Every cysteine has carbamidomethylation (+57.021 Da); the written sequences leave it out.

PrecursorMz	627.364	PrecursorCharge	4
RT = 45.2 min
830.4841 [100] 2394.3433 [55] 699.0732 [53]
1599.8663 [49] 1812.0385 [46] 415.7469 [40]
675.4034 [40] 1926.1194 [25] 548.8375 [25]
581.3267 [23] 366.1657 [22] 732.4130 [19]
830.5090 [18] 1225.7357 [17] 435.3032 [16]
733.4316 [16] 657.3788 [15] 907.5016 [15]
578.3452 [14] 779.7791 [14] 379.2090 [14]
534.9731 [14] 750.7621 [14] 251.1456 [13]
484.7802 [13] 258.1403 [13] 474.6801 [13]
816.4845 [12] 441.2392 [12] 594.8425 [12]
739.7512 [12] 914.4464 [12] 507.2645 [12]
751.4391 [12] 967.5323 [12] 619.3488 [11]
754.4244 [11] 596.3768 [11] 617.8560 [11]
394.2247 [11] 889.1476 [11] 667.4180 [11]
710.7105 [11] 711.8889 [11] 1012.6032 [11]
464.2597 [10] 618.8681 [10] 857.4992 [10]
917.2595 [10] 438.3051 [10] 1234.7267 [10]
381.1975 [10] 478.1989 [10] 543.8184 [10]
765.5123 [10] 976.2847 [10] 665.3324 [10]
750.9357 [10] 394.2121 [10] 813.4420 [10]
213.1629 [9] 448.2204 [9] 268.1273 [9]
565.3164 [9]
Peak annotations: 258.1403 b3; 394.2121 b5-H2O; 415.7469 y8 2+; 464.2597 y4; 617.8560 y12 2+; 675.4034 y19 3+; 699.0732 y20 3+; 733.4316 y7; 754.4244 b23 3+; 830.4841 y8; 967.5323 y9; 1012.6032 y19 2+; 1234.7267 y12; 1599.8663 y15; 1812.0385 y17
Plausible peptides:
  IGSGPAVIVIHEVPGLHPGVLAFAR, 90%
Calculated mass: 2505.4220 Da; Backbone bonds with an ion: 11 of 24; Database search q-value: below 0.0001; Stretches of unproven order: I1-S3, G4-P5, V7-I8, V9-I10, H11-V13, P14-L16, G19-L21, A22-F23, A24-R25

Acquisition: Organism of origin: Caulobacter vibrioides NA1000. Recorded for this sample: strain: NA1000; material: whole cells. Digestion: trypsin. Acquisition was done on timsTOF Pro.